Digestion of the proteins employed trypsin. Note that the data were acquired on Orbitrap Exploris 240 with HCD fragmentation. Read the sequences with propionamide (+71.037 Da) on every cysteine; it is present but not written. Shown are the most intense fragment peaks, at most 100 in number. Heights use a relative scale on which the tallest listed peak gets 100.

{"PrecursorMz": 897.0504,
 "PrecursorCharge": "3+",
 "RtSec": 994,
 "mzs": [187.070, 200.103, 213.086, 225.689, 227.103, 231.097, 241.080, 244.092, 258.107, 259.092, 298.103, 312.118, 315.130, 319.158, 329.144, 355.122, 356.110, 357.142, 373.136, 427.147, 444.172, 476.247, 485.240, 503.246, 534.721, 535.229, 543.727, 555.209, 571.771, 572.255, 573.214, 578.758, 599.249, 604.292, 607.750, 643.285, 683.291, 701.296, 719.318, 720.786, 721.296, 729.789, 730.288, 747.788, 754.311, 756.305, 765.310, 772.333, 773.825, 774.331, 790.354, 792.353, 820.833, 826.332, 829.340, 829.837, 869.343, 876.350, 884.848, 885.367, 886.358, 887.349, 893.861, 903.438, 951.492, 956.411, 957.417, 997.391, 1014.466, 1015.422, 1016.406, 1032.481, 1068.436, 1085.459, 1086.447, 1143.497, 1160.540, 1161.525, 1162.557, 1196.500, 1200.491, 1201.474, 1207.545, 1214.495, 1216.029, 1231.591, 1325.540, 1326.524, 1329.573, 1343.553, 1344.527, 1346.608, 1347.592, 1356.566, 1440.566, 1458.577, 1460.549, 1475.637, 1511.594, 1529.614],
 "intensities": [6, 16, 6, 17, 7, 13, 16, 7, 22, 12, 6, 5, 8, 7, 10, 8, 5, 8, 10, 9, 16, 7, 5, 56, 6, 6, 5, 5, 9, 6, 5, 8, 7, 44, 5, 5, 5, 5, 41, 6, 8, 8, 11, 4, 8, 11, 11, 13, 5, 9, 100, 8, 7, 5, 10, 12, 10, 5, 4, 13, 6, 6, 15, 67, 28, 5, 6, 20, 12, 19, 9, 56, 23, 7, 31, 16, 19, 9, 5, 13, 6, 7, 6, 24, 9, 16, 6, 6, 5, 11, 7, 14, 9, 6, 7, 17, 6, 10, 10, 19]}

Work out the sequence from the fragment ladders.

The precursor is at m/z 897.0504, its charge is 3+, and its neutral mass is 2688.129 Da.

Here is the y series, read from the C-terminus and starting from water plus a proton (19.018):
y? 319.158: +300.140 = perhaps H + Y, or N + W (order unknown)
y? 503.246: +184.088 = perhaps P + S (order unknown)
y? 604.292: +101.046 = T
y? 719.318: +115.026 = D
y? 790.354: +71.036 = A
y? 903.438: +113.084 = L/I
y? 1032.481: +129.043 = E
y? 1160.540: +128.059 = Q
y? 1231.591: +71.051 = A
y? 1346.608: +115.017 = D
y? 1475.637: +129.029 = E
Between the last y ion and the whole peptide (MH+): 1213.50 = a gap, not read here

b ions read from the N-terminal end; the starting point is a proton (1.007):
b2 259.092: +258.085 = a gap consistent with E + E
b? 373.136: +114.044 = a gap consistent with N, or G + G
b? 772.333: +399.197 = a gap, not read here
b? 887.349: +115.016 = D
b? 1015.422: +128.073 = Q
b? 1086.447: +71.025 = A
b? 1214.495: +128.048 = Q
b? 1343.553: +129.058 = E
b? 1458.577: +115.024 = D
b? 1529.614: +71.037 = A

Reading, N- to C-terminus: [258.085 Da][114.044 Da][399.197 Da]DQAQEDAQELADT[184.088 Da][300.140 Da] (unresolved stretches are given as masses). L is written for L/I.

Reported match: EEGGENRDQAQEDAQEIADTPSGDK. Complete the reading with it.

Gap 258.085 -> EE (258.085)
Gap 114.044 -> GG (114.043)
Gap 399.197 -> ENR (399.187)
Gap 184.088 -> PS (184.085)
Gap 300.140 -> GDK (300.143)
Calculated mass 2688.138 Da; observed 2688.129 Da.

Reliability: secure
Marked peaks: 187.070 is EG internal, 200.103 is QA internal, 231.097 is a2, 241.080 is b2-H2O, 244.092 is EN internal, 258.107 is QE internal, 259.092 is b2, 298.103 is b3-H2O, 315.130 is DQA internal, 319.158 is y3, 329.144 is AQE internal, 355.122 is b4-H2O, 357.142 is PSGD internal, 373.136 is b4, 444.172 is b8^2, 485.240 is y5-H2O, 503.246 is y5, 534.721 is b10-H2O^2, 543.727 is b10^2, 571.771 is y11-H2O^2, 572.255 is y11-NH3^2, 599.249 is b11-NH3^2, 604.292 is y6, 607.750 is b11^2, 719.318 is y7, 720.786 is b13-H2O^2, 729.789 is b13^2, 730.288 is b13^2 13C, 754.311 is b7-H2O, 756.305 is b14-H2O^2, 765.310 is b14^2, 772.333 is b7, 790.354 is y8, 820.833 is b15-NH3^2, 829.340 is b15^2, 829.837 is b15^2 13C, 869.343 is b8-H2O, 884.848 is b16-H2O^2, 887.349 is b8, 893.861 is b16^2, 903.438 is y9, 997.391 is b9-H2O, 1014.466 is y10-H2O, 1015.422 is b9, 1032.481 is y10, 1068.436 is b10-H2O, 1085.459 is b20-NH3^2, 1086.447 is b10, 1143.497 is y11-NH3, 1160.540 is y11, 1196.500 is b11-H2O, 1214.495 is b11, 1216.029 is y23^2, 1231.591 is y12, 1325.540 is b12-H2O, 1326.524 is b12-NH3, 1329.573 is y13-NH3, 1343.553 is b12, 1346.608 is y13, 1440.566 is b13-H2O, 1458.577 is b13, 1475.637 is y14, 1511.594 is b14-H2O, 1529.614 is b14